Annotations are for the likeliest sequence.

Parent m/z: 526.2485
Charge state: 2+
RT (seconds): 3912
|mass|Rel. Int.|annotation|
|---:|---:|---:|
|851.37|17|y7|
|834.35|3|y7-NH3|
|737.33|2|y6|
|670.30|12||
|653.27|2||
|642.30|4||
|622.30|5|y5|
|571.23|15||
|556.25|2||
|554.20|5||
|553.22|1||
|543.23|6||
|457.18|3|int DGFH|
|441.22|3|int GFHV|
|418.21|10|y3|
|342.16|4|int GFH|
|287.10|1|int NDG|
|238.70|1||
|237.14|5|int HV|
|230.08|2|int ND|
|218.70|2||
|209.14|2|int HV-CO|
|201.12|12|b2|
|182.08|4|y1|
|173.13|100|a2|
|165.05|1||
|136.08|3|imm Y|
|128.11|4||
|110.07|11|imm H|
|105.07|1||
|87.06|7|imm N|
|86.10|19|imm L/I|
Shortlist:
#1 SINDGFHVY	confident, 99%
Elemental formula: C48H66N12O15 | Monoisotopic mass: 1050.4771 Da | Precursor mass error: +5.1 ppm | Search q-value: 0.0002 | Measured neutral mass: 1050.482 Da

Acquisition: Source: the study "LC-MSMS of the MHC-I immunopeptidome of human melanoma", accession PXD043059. Species: Homo sapiens. No enzymatic digestion preceded the measurement of these peptides. Acquired on orbitrap.